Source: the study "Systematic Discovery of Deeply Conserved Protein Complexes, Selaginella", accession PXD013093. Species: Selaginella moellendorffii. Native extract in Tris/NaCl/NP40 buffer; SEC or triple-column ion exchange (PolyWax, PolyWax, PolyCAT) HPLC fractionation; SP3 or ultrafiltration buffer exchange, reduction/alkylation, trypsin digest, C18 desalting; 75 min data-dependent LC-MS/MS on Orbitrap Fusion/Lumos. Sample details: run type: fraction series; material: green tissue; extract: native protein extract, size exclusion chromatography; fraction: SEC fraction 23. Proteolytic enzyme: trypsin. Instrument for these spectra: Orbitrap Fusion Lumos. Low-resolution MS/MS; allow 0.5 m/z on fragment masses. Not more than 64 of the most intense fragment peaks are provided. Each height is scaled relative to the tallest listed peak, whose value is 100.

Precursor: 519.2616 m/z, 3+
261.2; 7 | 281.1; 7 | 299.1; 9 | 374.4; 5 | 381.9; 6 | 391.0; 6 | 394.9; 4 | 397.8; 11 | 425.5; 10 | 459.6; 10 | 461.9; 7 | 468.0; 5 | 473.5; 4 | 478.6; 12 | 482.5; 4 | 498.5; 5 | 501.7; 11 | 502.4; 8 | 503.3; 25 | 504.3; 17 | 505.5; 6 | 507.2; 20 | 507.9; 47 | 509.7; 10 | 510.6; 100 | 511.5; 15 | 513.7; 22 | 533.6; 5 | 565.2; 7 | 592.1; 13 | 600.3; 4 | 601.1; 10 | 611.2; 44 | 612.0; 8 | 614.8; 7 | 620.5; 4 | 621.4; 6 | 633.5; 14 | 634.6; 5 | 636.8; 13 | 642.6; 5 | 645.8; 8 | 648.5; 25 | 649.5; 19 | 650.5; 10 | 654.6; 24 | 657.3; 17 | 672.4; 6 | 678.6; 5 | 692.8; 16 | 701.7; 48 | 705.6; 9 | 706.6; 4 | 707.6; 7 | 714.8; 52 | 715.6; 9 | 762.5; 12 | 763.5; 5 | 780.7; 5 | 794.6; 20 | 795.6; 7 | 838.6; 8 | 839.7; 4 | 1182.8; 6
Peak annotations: y2 (261.2), y3 (374.4), b7 2+ (381.9), y7 2+ (397.8), b8 2+ (425.5), y4 (473.5), b5-H2O (502.4), p-H2O 3+ (513.7), b11 2+ (592.1), y5 (620.5), b12 2+ (648.5), y12 2+ (654.6), b13 2+ (705.6), y6 (707.6), b7 (762.5), b7 M+1 (763.5), y7 (794.6), y7 M+1 (795.6), b11 (1182.8)
Assignment: TFAAEEISSM[Oxidation]VLNK, confident, 99%
Calculated monoisotopic mass: 1554.7600 Da
Precursor mass error: +1.9 ppm
Explained intensity: 24%
Backbone bonds with an ion: 8 of 13
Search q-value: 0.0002